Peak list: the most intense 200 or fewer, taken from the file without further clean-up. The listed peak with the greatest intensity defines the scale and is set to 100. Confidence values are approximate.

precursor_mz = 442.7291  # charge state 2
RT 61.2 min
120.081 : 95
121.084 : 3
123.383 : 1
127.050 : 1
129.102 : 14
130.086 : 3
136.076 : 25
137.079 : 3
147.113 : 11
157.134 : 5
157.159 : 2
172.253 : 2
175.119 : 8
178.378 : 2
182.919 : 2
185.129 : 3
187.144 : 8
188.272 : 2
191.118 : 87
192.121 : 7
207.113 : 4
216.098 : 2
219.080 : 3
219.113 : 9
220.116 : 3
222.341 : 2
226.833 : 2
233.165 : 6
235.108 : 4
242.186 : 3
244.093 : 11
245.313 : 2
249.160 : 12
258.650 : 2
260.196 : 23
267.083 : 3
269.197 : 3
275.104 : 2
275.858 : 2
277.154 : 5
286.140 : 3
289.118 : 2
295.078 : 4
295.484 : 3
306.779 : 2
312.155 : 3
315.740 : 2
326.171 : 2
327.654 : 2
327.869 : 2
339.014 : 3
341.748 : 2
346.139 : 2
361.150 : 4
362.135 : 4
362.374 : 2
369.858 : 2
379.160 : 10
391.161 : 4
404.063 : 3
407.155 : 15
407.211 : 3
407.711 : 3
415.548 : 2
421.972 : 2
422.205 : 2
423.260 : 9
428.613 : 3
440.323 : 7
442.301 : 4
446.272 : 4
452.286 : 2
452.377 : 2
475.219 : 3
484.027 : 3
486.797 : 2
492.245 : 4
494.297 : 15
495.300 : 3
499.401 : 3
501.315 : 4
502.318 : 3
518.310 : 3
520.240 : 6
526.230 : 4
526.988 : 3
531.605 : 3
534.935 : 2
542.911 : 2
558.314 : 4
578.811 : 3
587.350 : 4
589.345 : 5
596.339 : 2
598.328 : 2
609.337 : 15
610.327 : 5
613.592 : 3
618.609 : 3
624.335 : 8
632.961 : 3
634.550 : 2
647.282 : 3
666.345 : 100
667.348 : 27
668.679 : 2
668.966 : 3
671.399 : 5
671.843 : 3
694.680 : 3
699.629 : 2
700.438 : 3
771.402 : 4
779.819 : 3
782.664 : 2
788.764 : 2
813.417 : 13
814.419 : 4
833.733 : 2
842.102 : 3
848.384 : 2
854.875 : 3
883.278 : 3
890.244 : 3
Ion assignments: y1 +K = 147.113 | y2 +L = 260.196 | y3 +Y = 423.260 | y4 +A = 494.297 | y6 +GD = 666.345 | y7 +F = 813.417 | y7++ = 407.211 | b2 +AF = 219.113 | b4 +GD = 391.161 | y1-H2O = 129.102 | y1-NH3 = 130.086 | y2-H2O = 242.186 | a2 = 191.118 | internal AY-CO = 207.113 | internal AY = 235.108 | internal GDA = 244.093 | internal YL-CO = 249.160 | internal YL = 277.154 | internal GDAY = 407.155 | imm(F) = 120.081 | imm(Y) = 136.076 | imm(F) M+1 = 121.084 | imm(Y) M+1 = 137.079 | a2 M+1 = 192.121 | b2 M+1 = 220.116 | y4 M+1 = 495.300 | y6 M+1 = 667.348 | y7 M+1 = 814.419
Peptide matches:
1) AFGDAYLK 99%
Formula: C42H61N9O12; Share of listed intensity explained: 62%; Backbone bonds with an ion: 6 of 7; Taxon: Chlamydomonas reinhardtii; Residues whose order the peaks leave open: G3-D4

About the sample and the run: The sample material stems from Chlamydomonas reinhardtii. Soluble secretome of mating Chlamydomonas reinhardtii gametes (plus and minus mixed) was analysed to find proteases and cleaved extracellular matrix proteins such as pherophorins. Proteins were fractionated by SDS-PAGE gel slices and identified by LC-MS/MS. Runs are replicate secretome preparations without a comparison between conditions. Sample details: material: soluble secretome of mating gametes; extract: SDS-PAGE gel slice, tryptic digest. For digestion, trypsin was used. What were the spectra measured on? Orbitrap Fusion.